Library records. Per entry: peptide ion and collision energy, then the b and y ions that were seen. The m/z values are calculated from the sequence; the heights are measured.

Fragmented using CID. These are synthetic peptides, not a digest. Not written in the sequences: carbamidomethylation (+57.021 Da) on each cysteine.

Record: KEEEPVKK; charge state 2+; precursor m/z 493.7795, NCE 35
m/z 840.446, I 100, assignment b7
m/z 858.457, I 84, assignment y7
m/z 471.329, I 58, assignment y4
m/z 729.414, I 45, assignment y6
m/z 712.351, I 42, assignment b6
m/z 420.727, I 24, assignment b7++
m/z 516.230, I 24, assignment b4
m/z 600.372, I 21, assignment y5
m/z 147.113, I 13, assignment y1
m/z 275.208, I 13, assignment y2
m/z 429.732, I 13, assignment y7++
m/z 387.187, I 8, assignment b3
m/z 258.145, I 3, assignment b2

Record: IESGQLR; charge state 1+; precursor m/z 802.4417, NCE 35
m/z 560.315, I 100, assignment y5
m/z 515.246, I 4, assignment b5
m/z 473.283, I 2, assignment y4
m/z 628.330, I 2, assignment b6
m/z 689.358, I 1, assignment y6

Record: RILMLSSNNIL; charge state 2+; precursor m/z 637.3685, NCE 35
m/z 571.821, I 100, assignment b10++
m/z 515.279, I 23, assignment b9++
m/z 1029.551, I 12, assignment b9
m/z 915.508, I 10, assignment b8
m/z 627.401, I 8, assignment b5
m/z 514.317, I 5, assignment b4
m/z 714.433, I 4, assignment b6
m/z 760.420, I 3, assignment y7
m/z 383.277, I 2, assignment b3
m/z 647.336, I 2, assignment y6
m/z 891.460, I 2, assignment y8
m/z 560.304, I 1, assignment y5
m/z 801.465, I 1, assignment b7

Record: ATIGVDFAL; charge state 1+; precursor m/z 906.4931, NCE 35
m/z 775.398, I 100, assignment b8
m/z 704.361, I 59, assignment b7
m/z 734.408, I 39, assignment y7
m/z 557.293, I 20, assignment b6
m/z 621.324, I 16, assignment y6
m/z 442.266, I 14, assignment b5
m/z 564.303, I 6, assignment y5
m/z 343.198, I 4, assignment b4
m/z 465.234, I 2, assignment y4

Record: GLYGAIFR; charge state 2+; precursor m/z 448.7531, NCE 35
m/z 363.700, I 100, assignment y6++
m/z 726.393, I 71, assignment y6
m/z 563.330, I 58, assignment y5
m/z 435.271, I 27, assignment y3
m/z 334.176, I 21, assignment b3
m/z 322.187, I 17, assignment y2
m/z 171.113, I 16, assignment b2
m/z 506.309, I 16, assignment y4
m/z 462.235, I 15, assignment b5
m/z 391.198, I 14, assignment b4
m/z 575.319, I 12, assignment b6
m/z 420.242, I 4, assignment y7++
m/z 722.387, I 4, assignment b7
m/z 175.119, I 3, assignment y1

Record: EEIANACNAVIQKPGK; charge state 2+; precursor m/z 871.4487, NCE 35
m/z 670.425, I 100, assignment y6
m/z 1185.557, I 79, assignment b11
m/z 685.864, I 72, assignment y13++
m/z 301.187, I 67, assignment y3
m/z 1114.604, I 62, assignment y10
m/z 557.257, I 45, assignment b5
m/z 742.406, I 45, assignment y14++
m/z 429.282, I 40, assignment y4
m/z 1299.684, I 40, assignment y12
m/z 650.346, I 37, assignment y12++
m/z 769.493, I 37, assignment y7
m/z 1072.473, I 32, assignment b10
m/z 954.573, I 30, assignment y9
m/z 1441.710, I 26, assignment b13
m/z 840.530, I 24, assignment y8
m/z 1313.615, I 24, assignment b12
m/z 1370.721, I 19, assignment y13
m/z 806.927, I 14, assignment y15++
m/z 973.404, I 13, assignment b9
m/z 628.294, I 10, assignment b6
m/z 798.396, I 8, assignment b15++
m/z 372.177, I 5, assignment b3
m/z 788.324, I 5, assignment b7
m/z 902.367, I 4, assignment b8
m/z 259.092, I 3, assignment b2
m/z 443.214, I 2, assignment b4
m/z 1483.805, I 2, assignment y14
m/z 1595.785, I 2, assignment b15
m/z 721.359, I 1, assignment b13++

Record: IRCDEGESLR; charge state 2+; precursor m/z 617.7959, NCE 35
m/z 545.250, I 100, assignment b4
m/z 690.342, I 94, assignment y6
m/z 561.299, I 60, assignment y5
m/z 860.357, I 53, assignment b7
m/z 965.399, I 46, assignment y8
m/z 375.235, I 41, assignment y3
m/z 674.293, I 31, assignment b5
m/z 1060.473, I 30, assignment b9
m/z 947.389, I 18, assignment b8
m/z 805.369, I 15, assignment y7
m/z 270.192, I 9, assignment b2
m/z 504.278, I 7, assignment y4
m/z 474.198, I 6, assignment b8++
m/z 731.314, I 6, assignment b6
m/z 175.119, I 5, assignment y1
m/z 288.203, I 5, assignment y2
m/z 530.740, I 5, assignment b9++
m/z 403.188, I 4, assignment y7++
m/z 430.223, I 4, assignment b3
m/z 345.674, I 2, assignment y6++
m/z 483.203, I 2, assignment y8++

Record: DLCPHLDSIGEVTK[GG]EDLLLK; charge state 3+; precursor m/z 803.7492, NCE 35
m/z 1011.049, I 100, assignment y17++
m/z 1073.620, I 26, assignment y8
m/z 730.435, I 22, assignment y6
m/z 1075.525, I 20, assignment b18++
m/z 1132.067, I 20, assignment b19++
m/z 586.848, I 16, assignment y9++
m/z 972.572, I 14, assignment y7
m/z 1237.552, I 14, assignment b11
m/z 486.202, I 13, assignment b4
m/z 537.314, I 13, assignment y8++
m/z 962.441, I 13, assignment b16++
m/z 601.392, I 10, assignment y5
m/z 938.404, I 10, assignment b8
m/z 1051.488, I 10, assignment b9
m/z 619.280, I 9, assignment b11++
m/z 668.814, I 9, assignment b12++
m/z 719.338, I 9, assignment b13++
m/z 1018.983, I 9, assignment b17++
m/z 1091.065, I 9, assignment y18++
m/z 1336.620, I 9, assignment b12
m/z 389.149, I 8, assignment b3
m/z 851.372, I 8, assignment b7
m/z 1172.688, I 7, assignment y9
m/z 373.281, I 6, assignment y3
m/z 486.790, I 6, assignment y7++
m/z 837.451, I 6, assignment y14++
m/z 679.880, I 5, assignment y11++
m/z 736.345, I 5, assignment b6
m/z 779.938, I 5, assignment y13++
m/z 840.406, I 5, assignment b14++
m/z 623.261, I 4, assignment b5
m/z 893.993, I 4, assignment y15++
m/z 904.928, I 4, assignment b15++
m/z 1108.509, I 4, assignment b10
m/z 1437.668, I 4, assignment b13
m/z 554.758, I 3, assignment b10++
m/z 651.369, I 3, assignment y10++
m/z 1358.753, I 3, assignment y11
m/z 260.197, I 2, assignment y2
m/z 469.705, I 2, assignment b8++
m/z 526.247, I 2, assignment b9++
m/z 1147.607, I 2, assignment y19++

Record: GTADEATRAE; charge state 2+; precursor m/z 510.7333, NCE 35
m/z 802.369, I 100, assignment b8
m/z 547.283, I 72, assignment y5
m/z 476.246, I 62, assignment y4
m/z 219.098, I 58, assignment y2
m/z 873.406, I 58, assignment b9
m/z 375.199, I 51, assignment y3
m/z 437.207, I 37, assignment b9++
m/z 474.183, I 35, assignment b5
m/z 431.699, I 33, assignment y8++
m/z 676.326, I 29, assignment y6
m/z 791.353, I 29, assignment y7
m/z 862.390, I 23, assignment y8
m/z 646.268, I 20, assignment b7
m/z 401.688, I 19, assignment b8++
m/z 545.220, I 19, assignment b6
m/z 345.140, I 18, assignment b4
m/z 148.060, I 12, assignment y1
m/z 159.076, I 3, assignment b2
m/z 482.223, I 3, assignment y9++
m/z 230.114, I 2, assignment b3
m/z 338.667, I 2, assignment y6++
m/z 396.180, I 1, assignment y7++